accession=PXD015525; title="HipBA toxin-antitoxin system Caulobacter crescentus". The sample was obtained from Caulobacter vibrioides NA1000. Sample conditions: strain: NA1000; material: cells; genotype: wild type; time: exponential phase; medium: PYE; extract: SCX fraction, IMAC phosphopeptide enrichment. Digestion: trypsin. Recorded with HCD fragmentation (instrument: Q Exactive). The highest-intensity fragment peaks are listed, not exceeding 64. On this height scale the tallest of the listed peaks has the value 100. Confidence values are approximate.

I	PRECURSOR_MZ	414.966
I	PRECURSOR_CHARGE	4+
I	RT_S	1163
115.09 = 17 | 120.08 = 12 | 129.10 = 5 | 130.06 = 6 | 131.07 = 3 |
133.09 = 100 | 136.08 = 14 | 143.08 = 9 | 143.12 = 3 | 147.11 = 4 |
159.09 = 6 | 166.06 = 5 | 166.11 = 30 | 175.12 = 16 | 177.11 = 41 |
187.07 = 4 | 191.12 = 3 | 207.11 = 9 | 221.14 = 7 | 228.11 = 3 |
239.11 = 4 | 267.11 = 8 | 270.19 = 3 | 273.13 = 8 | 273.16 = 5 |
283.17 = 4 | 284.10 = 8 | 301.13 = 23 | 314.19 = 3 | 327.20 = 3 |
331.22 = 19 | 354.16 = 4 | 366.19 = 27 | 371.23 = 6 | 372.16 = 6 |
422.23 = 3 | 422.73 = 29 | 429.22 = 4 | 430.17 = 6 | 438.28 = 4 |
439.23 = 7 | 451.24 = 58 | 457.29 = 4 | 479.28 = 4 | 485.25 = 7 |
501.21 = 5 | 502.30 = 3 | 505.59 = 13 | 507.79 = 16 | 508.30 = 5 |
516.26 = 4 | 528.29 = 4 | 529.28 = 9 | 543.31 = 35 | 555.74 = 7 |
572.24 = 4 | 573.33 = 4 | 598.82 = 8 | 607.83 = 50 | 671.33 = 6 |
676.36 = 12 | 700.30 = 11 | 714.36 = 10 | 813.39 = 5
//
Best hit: AAYHEAGLLGEVDRR (99%)
Formula: C71H113N23O23; Calculated monoisotopic mass: 1655.8380 Da; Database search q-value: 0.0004; Organism: Caulobacter vibrioides; Neutral mass: 1655.835 Da
Peak labels: 175.12 is y1 +R, 331.22 is y2 +R, 166.11 is y2^2, 273.16 is y4^2 +VD, 366.19 is y6^2 +GE, 422.73 is y7^2 +L, 507.79 is y9^2 +GL, 543.31 is y10^2 +A, 607.83 is y11^2 +E, 676.36 is y12^2 +H, 451.24 is y12^3, 505.59 is y13^3 +Y, 529.28 is y14^3 +A, 143.08 is b2 +AA, 700.30 is b7, 813.39 is b8 +L, 314.19 is y2-17, 429.22 is y3-17, 528.29 is y4-17, 714.36 is y6-17, 598.82 is y11-18^2, 115.09 is a2, 187.07 is internal-GE, 239.11 is internal-HE-28, 267.11 is internal-HE, 273.13 is internal-YH-28, 301.13 is internal-YH, 372.16 is internal-AYH, 430.17 is internal-YHE, 501.21 is internal-AYHE, 136.08 is immonium Y